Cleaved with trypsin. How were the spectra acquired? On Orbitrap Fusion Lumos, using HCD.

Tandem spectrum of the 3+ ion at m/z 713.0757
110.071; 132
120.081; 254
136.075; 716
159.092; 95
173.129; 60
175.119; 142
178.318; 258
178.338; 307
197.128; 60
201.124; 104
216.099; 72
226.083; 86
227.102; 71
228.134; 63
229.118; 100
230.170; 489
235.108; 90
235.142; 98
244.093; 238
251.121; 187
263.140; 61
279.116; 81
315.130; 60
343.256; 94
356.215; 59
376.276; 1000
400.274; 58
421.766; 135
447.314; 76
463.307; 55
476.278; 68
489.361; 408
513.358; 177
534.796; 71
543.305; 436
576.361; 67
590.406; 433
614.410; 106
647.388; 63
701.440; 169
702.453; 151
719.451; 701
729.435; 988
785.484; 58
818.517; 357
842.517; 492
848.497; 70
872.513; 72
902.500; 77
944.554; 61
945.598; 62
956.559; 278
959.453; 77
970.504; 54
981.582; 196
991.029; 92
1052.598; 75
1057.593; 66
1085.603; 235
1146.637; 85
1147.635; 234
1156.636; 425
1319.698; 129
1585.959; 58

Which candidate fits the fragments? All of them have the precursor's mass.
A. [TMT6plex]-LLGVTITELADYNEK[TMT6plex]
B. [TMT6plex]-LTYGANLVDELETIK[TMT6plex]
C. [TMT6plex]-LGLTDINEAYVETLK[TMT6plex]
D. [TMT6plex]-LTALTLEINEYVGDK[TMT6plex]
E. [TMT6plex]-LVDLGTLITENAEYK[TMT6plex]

Candidate C. Compare the matched b and y ions: 3 for A, 5 for B, 16 for C, 3 for D and 2 for E.

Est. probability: 99%
Assignments: y1 (376.276), y2 (489.361), y3 (590.406), y4 (719.451), y5 (818.517), y6 (981.582), b1 (343.256), b2 (400.274), b3 (513.358), b4 (614.410), b5 (729.435), b6 (842.517), b7 (956.559), b8 (1085.603), b9 (1156.636), b10 (1319.698), y4-H2O (701.440), internal DI-CO (201.124), internal NE-CO (216.099), internal NE-H2O (226.083), internal IN (228.134), internal DI (229.118), internal AY (235.108), internal YV-CO (235.142), internal NE (244.093), internal YV (263.140), internal NEA (315.130), immonium Y (136.075), tag ion (230.170)